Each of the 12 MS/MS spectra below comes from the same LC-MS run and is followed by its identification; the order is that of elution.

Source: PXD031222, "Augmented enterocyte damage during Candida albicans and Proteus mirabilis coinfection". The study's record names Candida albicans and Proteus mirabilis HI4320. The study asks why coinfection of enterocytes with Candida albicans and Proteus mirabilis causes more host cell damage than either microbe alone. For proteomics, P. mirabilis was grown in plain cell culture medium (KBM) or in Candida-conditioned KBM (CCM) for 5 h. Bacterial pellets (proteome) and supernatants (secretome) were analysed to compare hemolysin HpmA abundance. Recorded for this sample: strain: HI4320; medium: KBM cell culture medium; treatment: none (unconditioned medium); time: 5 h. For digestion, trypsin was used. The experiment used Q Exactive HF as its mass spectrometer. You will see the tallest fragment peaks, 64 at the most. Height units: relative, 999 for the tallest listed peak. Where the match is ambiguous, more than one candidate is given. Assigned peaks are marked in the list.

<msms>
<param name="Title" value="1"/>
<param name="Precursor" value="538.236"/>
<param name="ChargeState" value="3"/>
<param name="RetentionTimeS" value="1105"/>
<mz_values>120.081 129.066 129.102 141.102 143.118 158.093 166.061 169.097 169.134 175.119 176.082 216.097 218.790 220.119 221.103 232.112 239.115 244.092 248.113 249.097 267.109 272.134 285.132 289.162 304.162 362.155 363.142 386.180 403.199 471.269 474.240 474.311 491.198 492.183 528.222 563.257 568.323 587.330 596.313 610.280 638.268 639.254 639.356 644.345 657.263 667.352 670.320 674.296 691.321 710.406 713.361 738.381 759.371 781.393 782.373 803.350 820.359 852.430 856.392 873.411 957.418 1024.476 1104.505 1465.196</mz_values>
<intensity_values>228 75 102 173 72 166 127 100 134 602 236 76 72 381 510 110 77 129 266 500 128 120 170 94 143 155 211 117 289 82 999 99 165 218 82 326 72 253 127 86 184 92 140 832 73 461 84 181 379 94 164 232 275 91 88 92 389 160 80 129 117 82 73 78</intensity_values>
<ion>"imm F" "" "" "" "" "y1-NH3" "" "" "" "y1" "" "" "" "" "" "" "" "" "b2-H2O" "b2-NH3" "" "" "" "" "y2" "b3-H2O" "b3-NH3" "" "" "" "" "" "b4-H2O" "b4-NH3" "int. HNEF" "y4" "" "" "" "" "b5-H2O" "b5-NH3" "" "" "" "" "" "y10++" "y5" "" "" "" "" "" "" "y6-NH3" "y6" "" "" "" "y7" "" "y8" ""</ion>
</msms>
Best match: QHNEFHEQC[Carbamidomethyl]VER
Match probability: 0.99
Not ruled out: none
Observed mass: 1611.686 Da; Order not fixed by the main ion series: Q1-H2, N3-E4, C9-V10

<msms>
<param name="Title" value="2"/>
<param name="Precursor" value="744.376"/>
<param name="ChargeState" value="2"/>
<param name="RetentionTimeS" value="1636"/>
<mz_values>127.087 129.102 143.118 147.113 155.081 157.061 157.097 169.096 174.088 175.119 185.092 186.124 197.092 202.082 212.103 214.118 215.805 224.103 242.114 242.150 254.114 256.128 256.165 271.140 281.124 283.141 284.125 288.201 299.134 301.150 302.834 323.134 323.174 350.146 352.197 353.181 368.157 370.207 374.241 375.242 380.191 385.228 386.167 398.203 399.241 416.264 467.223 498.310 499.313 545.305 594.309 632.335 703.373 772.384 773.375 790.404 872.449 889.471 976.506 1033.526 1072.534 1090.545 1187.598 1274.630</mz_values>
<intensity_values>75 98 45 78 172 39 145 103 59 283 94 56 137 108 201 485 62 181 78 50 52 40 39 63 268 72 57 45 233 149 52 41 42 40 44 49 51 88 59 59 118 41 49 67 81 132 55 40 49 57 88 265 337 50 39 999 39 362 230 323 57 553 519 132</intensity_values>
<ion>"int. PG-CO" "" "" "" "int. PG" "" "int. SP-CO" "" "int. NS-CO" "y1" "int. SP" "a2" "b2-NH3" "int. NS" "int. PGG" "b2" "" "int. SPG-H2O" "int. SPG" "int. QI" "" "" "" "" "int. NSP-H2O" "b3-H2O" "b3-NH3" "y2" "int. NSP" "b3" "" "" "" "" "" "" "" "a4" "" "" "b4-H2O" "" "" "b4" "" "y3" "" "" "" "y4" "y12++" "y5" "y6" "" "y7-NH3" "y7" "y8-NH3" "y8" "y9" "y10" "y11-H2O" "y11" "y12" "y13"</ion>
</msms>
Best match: VNSPGGSVSASEQIR
Match probability: 0.99
Not ruled out: none
Observed mass: 1486.737 Da; Order not fixed by the main ion series: V1-N2

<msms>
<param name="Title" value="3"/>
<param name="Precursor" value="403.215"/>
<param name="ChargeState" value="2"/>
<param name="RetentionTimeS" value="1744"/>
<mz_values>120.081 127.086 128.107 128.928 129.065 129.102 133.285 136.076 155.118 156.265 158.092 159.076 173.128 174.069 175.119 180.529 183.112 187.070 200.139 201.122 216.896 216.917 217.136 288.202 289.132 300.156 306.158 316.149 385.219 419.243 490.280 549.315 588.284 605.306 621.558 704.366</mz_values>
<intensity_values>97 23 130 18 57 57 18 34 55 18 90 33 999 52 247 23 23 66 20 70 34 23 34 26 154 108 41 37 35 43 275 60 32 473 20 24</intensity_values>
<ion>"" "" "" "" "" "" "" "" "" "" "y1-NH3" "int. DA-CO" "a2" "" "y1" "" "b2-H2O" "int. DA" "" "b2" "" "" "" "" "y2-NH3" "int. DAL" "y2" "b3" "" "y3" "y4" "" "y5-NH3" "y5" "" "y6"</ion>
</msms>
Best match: TVDALMR
Match probability: 0.99
Not ruled out: none
Observed mass: 804.415 Da; Order not fixed by the main ion series: none

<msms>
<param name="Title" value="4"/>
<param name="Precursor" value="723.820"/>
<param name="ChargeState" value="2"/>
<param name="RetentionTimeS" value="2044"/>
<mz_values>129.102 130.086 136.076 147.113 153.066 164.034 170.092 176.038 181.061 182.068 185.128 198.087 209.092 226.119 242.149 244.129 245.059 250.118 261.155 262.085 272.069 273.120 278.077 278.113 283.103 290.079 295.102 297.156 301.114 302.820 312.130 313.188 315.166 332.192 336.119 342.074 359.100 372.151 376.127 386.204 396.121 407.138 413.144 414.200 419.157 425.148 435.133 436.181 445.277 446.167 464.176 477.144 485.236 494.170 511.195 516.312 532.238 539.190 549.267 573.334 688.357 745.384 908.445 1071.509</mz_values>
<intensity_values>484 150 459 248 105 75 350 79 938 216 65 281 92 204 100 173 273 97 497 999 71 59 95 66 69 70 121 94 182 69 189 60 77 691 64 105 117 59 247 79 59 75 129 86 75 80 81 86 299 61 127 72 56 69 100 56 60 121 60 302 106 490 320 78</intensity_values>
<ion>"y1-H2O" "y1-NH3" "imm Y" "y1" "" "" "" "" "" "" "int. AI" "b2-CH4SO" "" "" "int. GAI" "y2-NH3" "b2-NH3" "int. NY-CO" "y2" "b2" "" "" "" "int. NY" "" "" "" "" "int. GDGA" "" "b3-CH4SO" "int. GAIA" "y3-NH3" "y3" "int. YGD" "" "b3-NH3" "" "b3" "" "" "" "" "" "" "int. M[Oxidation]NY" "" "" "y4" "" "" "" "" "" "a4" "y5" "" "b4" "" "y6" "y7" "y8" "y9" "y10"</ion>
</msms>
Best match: NM[Oxidation]NYYGDGAIANK
Match probability: 0.99
Not ruled out: none
Observed mass: 1445.625 Da; Order not fixed by the main ion series: N1-M2

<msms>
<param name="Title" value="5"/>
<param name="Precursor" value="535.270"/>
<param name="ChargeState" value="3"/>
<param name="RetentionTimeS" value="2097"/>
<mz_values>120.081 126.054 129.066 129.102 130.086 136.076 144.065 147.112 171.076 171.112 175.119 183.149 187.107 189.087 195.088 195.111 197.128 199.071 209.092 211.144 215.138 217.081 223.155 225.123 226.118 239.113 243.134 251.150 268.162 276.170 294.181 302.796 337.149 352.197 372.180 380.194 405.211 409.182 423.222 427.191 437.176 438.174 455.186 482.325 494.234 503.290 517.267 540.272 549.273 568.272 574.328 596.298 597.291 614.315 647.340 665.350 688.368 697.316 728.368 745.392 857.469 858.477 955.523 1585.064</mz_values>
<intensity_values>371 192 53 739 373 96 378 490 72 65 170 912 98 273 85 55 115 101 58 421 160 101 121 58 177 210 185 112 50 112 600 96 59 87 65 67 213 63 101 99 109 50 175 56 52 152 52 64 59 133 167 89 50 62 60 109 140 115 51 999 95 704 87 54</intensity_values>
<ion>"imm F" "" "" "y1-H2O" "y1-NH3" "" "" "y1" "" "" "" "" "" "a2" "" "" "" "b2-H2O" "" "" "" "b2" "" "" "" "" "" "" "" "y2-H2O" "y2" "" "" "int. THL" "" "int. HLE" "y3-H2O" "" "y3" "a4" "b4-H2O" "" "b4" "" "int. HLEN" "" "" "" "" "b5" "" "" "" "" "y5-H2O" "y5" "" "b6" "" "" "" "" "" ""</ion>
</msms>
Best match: DTTHLENKELEFK
Match probability: 0.99
Not ruled out: none
Observed mass: 1602.788 Da; Order not fixed by the main ion series: D1-T2, T3-H4, N7-K8, E9-L10
Likely interfering peptide: LPLGNATQVR (2+), giving y1 175.12, b2 211.14, y4 503.29, y5 574.33, y6 688.37, y7 745.39, y8 858.48

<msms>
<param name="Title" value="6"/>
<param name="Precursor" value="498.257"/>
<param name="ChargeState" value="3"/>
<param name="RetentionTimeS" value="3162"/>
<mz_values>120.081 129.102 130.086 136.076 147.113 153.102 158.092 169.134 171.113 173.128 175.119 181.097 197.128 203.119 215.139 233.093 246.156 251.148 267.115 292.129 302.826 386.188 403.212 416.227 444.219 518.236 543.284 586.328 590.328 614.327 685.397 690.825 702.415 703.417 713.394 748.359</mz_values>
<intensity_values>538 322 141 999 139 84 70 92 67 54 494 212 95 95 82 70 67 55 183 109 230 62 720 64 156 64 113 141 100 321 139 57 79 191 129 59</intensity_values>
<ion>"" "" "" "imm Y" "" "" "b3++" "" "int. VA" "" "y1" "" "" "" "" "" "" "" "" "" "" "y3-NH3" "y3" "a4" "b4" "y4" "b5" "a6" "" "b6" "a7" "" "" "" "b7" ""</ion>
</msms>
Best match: GRTEVAVVYDPMR
Match probability: 0.99
Not ruled out: none
Observed mass: 1491.749 Da; Order not fixed by the main ion series: G1-T3, V8-Y9, P11-M12

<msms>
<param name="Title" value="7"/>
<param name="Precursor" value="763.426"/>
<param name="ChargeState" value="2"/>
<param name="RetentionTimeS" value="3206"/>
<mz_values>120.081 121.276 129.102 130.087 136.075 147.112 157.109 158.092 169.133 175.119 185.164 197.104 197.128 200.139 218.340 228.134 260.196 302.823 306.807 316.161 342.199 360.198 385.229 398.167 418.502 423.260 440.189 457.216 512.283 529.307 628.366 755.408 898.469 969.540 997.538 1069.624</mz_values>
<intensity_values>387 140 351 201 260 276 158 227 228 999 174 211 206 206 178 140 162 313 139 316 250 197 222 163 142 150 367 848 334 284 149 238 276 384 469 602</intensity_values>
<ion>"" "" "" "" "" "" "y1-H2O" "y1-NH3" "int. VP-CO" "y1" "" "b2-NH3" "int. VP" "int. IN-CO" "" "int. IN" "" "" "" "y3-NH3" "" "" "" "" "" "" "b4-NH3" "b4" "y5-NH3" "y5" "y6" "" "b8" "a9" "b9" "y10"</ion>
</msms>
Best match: RGQDITINVPVGTR
Match probability: 0.90
Not ruled out: none
Observed mass: 1524.837 Da; Order not fixed by the main ion series: R1-D4, I5-N8, P10-T13

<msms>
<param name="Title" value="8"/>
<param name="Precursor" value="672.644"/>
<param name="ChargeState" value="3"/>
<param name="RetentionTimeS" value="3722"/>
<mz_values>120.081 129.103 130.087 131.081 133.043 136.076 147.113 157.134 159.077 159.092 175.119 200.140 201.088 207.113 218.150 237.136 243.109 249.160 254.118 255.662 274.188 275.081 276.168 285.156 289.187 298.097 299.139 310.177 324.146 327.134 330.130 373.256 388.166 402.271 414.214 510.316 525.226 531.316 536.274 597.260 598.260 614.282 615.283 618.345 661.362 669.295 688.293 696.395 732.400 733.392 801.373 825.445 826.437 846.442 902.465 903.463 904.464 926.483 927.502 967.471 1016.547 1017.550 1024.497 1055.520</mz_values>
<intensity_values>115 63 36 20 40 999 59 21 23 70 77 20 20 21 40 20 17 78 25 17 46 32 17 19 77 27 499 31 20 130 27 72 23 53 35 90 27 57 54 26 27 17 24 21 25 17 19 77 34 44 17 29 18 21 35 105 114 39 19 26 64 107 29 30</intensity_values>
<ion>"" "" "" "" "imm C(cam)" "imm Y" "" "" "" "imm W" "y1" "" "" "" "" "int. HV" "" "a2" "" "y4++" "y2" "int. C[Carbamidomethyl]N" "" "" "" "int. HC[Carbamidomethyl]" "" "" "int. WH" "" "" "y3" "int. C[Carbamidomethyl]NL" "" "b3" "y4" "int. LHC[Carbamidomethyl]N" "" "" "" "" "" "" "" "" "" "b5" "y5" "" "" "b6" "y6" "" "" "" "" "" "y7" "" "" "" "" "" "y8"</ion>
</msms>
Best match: YLHC[Carbamidomethyl]NLC[Carbamidomethyl]ETEWHVVR
Match probability: 0.99
Not ruled out: none
Observed mass: 2014.910 Da; Order not fixed by the main ion series: Y1-H3, C4-N5
Likely interfering peptide: YYLGNAEEIAAK (2+), giving y1 147.11, y2 218.15, y3 289.19, b2 327.13, y4 402.27, y5 531.32, y9 902.47

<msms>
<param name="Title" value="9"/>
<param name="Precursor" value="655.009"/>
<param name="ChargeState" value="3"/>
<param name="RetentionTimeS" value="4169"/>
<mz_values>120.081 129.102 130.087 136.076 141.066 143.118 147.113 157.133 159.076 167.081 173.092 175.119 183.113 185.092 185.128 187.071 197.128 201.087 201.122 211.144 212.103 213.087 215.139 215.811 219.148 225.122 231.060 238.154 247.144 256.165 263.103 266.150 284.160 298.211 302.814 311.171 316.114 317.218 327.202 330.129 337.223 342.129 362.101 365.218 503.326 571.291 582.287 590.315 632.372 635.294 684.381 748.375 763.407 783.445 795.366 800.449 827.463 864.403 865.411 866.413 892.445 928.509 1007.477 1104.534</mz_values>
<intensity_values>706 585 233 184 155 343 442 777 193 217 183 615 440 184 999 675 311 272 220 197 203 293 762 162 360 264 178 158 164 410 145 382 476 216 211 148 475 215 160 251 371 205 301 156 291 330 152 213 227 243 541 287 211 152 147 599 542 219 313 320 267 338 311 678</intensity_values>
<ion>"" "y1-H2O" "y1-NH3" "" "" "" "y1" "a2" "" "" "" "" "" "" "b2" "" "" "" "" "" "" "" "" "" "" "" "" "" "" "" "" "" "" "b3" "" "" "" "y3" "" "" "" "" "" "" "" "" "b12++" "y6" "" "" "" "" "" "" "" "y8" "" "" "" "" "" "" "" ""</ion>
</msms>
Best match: LAIAAGVDDEAHPIGTDAVK
Match probability: 0.90
Not ruled out: none
Observed mass: 1962.005 Da; Order not fixed by the main ion series: L1-A2, A4-H12, P13-I14, G15-D17, A18-V19
Likely interfering peptide: ELGEMDDAPDEMESLKR (3+), giving y1 175.12, y4 503.33, y5 632.37, y6 763.41, y8 1007.48, y9 1104.53

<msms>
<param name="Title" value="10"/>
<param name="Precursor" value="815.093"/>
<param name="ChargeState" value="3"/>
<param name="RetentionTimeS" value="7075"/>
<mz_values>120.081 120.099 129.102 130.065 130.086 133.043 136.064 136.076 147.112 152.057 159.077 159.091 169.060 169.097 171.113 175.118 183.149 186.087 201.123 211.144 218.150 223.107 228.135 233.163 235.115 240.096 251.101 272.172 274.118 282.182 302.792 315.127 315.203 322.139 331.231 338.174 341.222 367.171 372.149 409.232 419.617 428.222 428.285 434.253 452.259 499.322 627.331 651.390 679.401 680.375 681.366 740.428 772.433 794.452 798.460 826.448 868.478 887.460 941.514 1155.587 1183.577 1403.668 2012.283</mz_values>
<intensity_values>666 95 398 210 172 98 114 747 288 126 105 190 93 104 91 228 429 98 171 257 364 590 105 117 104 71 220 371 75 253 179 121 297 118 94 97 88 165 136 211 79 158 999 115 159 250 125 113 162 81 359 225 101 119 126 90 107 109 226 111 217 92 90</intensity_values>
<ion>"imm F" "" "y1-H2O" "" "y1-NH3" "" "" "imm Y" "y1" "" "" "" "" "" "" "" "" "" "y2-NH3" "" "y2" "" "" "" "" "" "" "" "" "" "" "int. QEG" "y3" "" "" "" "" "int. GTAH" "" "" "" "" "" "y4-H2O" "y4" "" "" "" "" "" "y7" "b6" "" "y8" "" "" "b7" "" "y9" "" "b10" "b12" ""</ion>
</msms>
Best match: LLRDELQEGEYGVFLGTAHPAK
Match probability: 0.99
Not ruled out: none
Observed mass: 2442.257 Da; Order not fixed by the main ion series: L1-L6, E8-E10, Y11-G12, G16-A18
Likely interfering peptide: SYAGQDIVSNASC[Carbamidomethyl]TTNC[Carbamidomethyl]LAPLAK (3+), giving b2 251.10, b3 322.14, y3 331.23, y4 428.29, y5 499.32, y7 772.43

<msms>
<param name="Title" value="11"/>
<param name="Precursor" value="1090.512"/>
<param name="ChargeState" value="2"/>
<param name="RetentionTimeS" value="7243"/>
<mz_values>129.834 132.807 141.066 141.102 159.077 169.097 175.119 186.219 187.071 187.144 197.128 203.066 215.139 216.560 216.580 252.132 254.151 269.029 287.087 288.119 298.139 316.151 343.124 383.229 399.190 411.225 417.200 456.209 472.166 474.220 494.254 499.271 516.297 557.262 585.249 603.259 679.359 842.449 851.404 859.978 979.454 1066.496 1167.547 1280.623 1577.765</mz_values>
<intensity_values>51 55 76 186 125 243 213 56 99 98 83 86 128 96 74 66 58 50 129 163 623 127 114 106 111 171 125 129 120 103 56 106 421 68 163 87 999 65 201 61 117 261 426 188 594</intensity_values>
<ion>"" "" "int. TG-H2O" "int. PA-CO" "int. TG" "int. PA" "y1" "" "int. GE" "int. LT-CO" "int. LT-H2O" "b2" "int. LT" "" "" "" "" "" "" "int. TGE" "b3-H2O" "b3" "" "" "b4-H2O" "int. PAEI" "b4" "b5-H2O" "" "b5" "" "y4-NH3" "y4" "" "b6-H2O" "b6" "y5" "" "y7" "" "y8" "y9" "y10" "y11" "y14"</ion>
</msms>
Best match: SDLTGEPAEITSQGDYPMIR
Match probability: 0.99
Not ruled out: none
Observed mass: 2179.009 Da; Order not fixed by the main ion series: S1-D2, P7-E9, G14-D15, P17-I19

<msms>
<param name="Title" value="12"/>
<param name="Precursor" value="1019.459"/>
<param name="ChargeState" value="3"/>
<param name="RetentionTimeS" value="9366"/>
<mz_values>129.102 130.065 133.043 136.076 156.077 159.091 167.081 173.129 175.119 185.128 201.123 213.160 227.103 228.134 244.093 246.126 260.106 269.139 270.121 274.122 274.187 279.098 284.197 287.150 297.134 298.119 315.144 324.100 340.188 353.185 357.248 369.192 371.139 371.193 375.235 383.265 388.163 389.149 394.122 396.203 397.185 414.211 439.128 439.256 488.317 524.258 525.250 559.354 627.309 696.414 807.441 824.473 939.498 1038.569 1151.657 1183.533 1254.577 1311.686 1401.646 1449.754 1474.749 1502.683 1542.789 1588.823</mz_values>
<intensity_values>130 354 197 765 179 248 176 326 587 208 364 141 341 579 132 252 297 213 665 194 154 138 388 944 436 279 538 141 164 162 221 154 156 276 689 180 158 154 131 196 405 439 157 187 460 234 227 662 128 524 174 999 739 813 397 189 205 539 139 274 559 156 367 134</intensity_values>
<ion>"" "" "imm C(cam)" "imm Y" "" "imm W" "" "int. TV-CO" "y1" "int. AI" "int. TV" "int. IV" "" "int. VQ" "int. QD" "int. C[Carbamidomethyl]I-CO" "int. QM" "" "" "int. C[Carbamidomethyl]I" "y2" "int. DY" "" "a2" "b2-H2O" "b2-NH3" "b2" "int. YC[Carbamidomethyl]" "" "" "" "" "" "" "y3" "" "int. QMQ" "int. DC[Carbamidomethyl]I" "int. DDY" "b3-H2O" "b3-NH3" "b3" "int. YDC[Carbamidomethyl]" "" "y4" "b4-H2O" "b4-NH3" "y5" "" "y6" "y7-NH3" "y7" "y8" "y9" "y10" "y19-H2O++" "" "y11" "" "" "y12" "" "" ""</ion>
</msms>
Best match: QWVQMQDDYDC[Carbamidomethyl]IYC[Carbamidomethyl]IVDQHAITVR
Match probability: 0.99
Not ruled out: none
Observed mass: 3055.355 Da; Order not fixed by the main ion series: Q1-W2, Q4-I12